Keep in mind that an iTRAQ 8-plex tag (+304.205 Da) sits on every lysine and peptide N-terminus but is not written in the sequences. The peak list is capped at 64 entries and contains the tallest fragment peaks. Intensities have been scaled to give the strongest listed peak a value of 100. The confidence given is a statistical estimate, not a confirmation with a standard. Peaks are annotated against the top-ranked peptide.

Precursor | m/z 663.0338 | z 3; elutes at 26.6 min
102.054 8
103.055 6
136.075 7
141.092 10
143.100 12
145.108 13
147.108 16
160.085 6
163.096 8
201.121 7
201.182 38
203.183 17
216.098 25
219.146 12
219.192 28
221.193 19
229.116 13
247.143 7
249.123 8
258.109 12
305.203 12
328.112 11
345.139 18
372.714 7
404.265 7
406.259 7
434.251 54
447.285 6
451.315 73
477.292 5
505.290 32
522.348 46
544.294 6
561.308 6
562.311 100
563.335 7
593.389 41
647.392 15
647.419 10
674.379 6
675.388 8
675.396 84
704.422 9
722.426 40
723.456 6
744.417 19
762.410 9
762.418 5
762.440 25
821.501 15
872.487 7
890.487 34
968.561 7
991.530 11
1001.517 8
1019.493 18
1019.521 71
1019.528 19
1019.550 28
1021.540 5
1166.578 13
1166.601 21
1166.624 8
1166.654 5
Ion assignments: y1 +K at 451.315 | y2 +A at 522.348 | y3 +A at 593.389 | y4 +E at 722.426 | y5 +V at 821.501 | y6 +F at 968.561 | b1 +E at 434.251 | b2 +A at 505.290 | b3 +G at 562.311 | b4 +I at 675.396 | b6 +SQ at 890.487 | b7 +E at 1019.528 | b8 +F at 1166.601 | y4-H2O at 704.422 | b3-H2O at 544.294 | b5-H2O at 744.417 | b6-H2O at 872.487 | b7-H2O at 1001.517 | a1 at 406.259 | a2 at 477.292 | a7 at 991.530 | internal IS at 201.121 | internal SQ at 216.098 | internal VE at 229.116 | internal FV at 247.143 | internal QE at 258.109 | internal SQE at 345.139 | imm E at 102.054
First choice: EAGISQEFVEAAK [99%]
Modifications: only the fixed ones
Chemical formula: C74[13C]14H143N21[15N]2O28
Calculated monoisotopic mass: 1986.0883 Da
Precursor mass error: -4.4 ppm
Share of listed intensity explained: 60%
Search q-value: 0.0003
From protein: Uncharacterized protein (TEU_08775, A0A097QVC2)
Position in protein: 243-255
Species: Thermococcus eurythermalis
Measured neutral mass: 1986.080 Da

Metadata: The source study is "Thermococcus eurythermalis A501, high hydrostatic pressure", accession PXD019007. The biological source of the sample is Thermococcus eurythermalis. Recorded for this sample: strain: A501; material: cells; medium: Thermococcales rich medium; genome: CP008887-CP008888. The sample was digested using trypsin. Tandem mass spectra were obtained on TripleTOF 5600.